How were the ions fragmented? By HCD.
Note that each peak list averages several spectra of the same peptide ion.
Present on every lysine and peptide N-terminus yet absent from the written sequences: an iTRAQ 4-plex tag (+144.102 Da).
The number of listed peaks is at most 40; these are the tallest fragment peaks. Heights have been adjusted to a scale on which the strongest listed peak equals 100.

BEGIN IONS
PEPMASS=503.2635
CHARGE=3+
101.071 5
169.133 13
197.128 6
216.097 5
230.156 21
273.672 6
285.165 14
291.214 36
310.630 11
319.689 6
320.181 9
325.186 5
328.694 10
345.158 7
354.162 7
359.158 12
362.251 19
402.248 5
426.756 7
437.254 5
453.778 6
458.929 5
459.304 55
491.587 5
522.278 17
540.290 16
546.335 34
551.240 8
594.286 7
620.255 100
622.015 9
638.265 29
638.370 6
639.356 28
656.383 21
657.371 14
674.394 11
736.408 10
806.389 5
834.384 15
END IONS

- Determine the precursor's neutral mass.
  First m/z − 1.00728, then × 3: 1506.769 Da.

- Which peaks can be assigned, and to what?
  101.071  immonium Q
169.133  int. PV-CO
197.128  int. PV
216.097  int. QS
230.156  y3++
273.672  y4++
285.165  b2-H3PO4
291.214  y1
325.186  int. PVQ
328.694  y5-H2O++
362.251  y2
426.756  y7-H2O++
459.304  y3
540.290  b5-H3PO4
546.335  y4
620.255  b5-H2O
638.265  b5
656.383  y5-H2O
657.371  y5-NH3
674.394  y5
736.408  b7-H3PO4
806.389  a7
834.384  b7

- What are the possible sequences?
  S[+79.9663]APASPVQSPAK
Certainty: fairly confident, 95%
Runners-up: SAPAS[+79.9663]PVQSPAK [doubtful, 5%]
The doubt is over which residue is modified.

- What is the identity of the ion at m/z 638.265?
  The m/z 638.265 peak is b5, meaning the first 5 residues (SAPAS), charge 1+.

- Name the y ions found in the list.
  y1, y2, y3, y4 and y5.